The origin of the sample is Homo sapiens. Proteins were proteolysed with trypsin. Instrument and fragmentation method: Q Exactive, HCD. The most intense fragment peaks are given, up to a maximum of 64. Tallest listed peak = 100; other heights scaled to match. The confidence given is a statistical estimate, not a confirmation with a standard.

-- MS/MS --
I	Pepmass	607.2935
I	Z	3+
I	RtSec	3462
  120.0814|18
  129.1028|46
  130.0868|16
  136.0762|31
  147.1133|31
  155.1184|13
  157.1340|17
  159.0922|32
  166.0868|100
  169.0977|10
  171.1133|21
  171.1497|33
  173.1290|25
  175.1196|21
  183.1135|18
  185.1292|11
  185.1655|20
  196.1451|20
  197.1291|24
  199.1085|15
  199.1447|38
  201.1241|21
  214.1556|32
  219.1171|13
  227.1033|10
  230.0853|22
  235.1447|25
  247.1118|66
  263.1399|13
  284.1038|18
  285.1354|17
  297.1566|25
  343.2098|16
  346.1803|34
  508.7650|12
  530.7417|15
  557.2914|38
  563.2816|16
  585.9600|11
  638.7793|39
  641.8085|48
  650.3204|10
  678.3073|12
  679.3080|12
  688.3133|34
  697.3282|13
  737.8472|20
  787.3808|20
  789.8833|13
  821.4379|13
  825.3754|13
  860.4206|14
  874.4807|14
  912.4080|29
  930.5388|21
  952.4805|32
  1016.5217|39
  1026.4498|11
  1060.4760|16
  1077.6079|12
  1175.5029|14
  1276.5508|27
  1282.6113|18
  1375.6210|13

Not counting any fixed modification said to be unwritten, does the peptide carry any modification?
Yes. The peptide carries the following: oxidation on M2.

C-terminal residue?
Lysine, symbol K.

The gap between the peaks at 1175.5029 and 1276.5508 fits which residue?
Difference 101.0479, in line with threonine (T) (residue mass 101.0477).

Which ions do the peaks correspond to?
147.1133 y1, 650.3204 y6, 787.3808 y7, 1060.4760 y10, 530.7417 y10++, 1175.5029 y11, 1276.5508 y12, 638.7793 y12++, 1375.6210 y13, 688.3133 y13++, 737.8472 y14++, 247.1118 b2, 346.1803 b3, 129.1028 y1-H2O, 130.0868 y1-NH3, 679.3080 y13-H2O++, 183.1135 b2-CH4SO, 219.1171 a2, 585.9600 prec-CH4SO+++

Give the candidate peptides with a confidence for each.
{"VM[+15.9949]VVVTDGESHDGSMLK": "99%"}

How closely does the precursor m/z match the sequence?
We calculate m/z 607.2903, so the error is +5.2 ppm.

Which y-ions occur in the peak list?
y1, y6, y7, y10, y11, y12, y13 and y14.

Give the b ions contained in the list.
b2 and b3.